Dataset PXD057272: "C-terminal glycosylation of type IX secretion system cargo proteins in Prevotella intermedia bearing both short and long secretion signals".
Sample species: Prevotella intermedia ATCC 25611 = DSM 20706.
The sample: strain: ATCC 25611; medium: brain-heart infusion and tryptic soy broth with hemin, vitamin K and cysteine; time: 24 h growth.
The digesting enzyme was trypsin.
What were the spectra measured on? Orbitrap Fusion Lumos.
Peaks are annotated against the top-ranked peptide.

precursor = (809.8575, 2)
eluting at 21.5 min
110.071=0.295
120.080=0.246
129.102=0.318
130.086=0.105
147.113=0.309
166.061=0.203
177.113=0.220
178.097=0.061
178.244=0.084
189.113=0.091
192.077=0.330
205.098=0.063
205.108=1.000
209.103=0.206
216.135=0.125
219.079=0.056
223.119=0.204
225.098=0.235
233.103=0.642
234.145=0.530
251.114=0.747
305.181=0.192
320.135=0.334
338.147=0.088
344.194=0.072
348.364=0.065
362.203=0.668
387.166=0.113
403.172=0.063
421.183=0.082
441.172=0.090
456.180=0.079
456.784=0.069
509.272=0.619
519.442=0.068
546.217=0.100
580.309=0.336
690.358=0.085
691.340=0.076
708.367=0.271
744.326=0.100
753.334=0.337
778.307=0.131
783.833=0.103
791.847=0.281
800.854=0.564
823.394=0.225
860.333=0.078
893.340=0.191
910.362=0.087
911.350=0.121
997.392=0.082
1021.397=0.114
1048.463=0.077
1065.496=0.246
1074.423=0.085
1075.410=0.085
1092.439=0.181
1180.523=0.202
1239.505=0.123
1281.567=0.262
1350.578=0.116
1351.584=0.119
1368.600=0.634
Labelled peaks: 147.113 -> y1 | 234.145 -> y2 | 305.181 -> y3 | 362.203 -> y4 | 509.272 -> y5 | 580.309 -> y6 | 708.367 -> y7 | 823.394 -> y8 | 1065.496 -> y10 | 1180.523 -> y11 | 1281.567 -> y12 | 1368.600 -> y13 | 753.334 -> y14(2+) | 251.114 -> b2 | 338.147 -> b3 | 911.350 -> b8 | 456.180 -> b8(2+) | 129.102 -> y1-H2O | 130.086 -> y1-NH3 | 216.135 -> y2-H2O | 344.194 -> y4-H2O | 690.358 -> y7-H2O | 691.340 -> y7-NH3 | 1048.463 -> y10-NH3 | 1351.584 -> y13-NH3 | 744.326 -> y14-H2O(2+) | 233.103 -> b2-H2O | 320.135 -> b3-H2O | 421.183 -> b4-H2O | 778.307 -> b7-H2O | 893.340 -> b8-H2O | 1021.397 -> b9-H2O | 1092.439 -> b10-H2O | 1239.505 -> b11-H2O | 223.119 -> a2 | 800.854 -> p-H2O(2+) | 205.098 -> int. FG | 225.098 -> int. HS | 441.172 -> int. HSTD | 110.071 -> imm(H) | 120.080 -> imm(F)
ID: (+42.01)-AHSTDNQDQAFGASK
Assignment confidence: 85%
Alternative assignments: none
Mods: acetylation on the N-terminus | Calculated mass: 1617.7019 Da | Error: -0.9 ppm | Cleavages seen: 13 of 14 | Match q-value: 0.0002 | Precursor neutral mass: 1617.700 Da | Order not shown by the fragments: N6-Q7